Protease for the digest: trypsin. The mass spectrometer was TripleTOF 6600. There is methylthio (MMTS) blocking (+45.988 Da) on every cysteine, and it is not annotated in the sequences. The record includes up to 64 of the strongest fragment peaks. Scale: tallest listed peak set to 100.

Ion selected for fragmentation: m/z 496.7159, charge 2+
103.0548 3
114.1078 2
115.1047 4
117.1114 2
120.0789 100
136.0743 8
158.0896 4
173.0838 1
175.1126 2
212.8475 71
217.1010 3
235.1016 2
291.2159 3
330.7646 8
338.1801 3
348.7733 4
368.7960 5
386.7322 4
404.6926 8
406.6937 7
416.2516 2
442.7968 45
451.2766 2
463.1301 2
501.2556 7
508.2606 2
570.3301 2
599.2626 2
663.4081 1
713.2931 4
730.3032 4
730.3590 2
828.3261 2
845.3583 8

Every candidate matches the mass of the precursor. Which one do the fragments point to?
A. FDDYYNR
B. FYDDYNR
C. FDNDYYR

The answer is C.

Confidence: very likely, 90%
Fragment ions: 175.11 (y1 +R); 338.18 (y2 +Y); 501.26 (y3 +Y); 730.30 (y5 +ND); 845.36 (y6 +D); 158.09 (y1-NH3); 599.26 (y4-NH3); 713.29 (y5-NH3); 828.33 (y6-NH3); 235.10 (a2); 120.08 (imm(F)); 136.07 (imm(Y))